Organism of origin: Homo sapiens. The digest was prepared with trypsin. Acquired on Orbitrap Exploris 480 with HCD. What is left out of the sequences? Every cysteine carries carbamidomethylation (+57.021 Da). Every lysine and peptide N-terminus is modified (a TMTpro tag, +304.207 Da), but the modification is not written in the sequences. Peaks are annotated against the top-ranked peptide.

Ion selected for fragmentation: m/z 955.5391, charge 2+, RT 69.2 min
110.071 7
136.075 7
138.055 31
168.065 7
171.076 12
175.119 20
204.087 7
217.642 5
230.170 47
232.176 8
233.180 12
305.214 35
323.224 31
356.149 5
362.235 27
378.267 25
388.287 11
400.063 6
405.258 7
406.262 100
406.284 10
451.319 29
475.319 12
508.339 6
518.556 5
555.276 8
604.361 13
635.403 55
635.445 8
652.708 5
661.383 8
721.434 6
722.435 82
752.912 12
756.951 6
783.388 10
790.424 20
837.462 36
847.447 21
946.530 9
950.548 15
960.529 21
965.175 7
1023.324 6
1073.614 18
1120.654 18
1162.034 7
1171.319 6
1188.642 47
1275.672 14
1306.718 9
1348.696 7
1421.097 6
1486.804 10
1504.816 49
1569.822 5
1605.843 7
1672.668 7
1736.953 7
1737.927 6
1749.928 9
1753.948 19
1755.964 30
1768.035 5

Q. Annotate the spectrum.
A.
y1 +K	451.319
y3 +PS	635.403
y4 +S	722.435
y5 +D	837.462
y6 +L	950.548
y8 +GL	1120.654
y10 +GE	1306.718
y12 +PT	1504.816
y12^2	752.912
b1 +T	406.262
b3 +PT	604.361
b4 +G	661.383
b5 +E	790.424
b6 +G	847.447
b7 +L	960.529
b8 +L	1073.614
b9 +D	1188.642
b10 +S	1275.672
y12-H2O	1486.804
a1	378.267
a2	475.319
precursor-H2O^2	946.530
PTGEGL internal	555.276
whole tag	305.214

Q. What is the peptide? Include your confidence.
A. TPTGEGLLDSPSK
Conf.: confident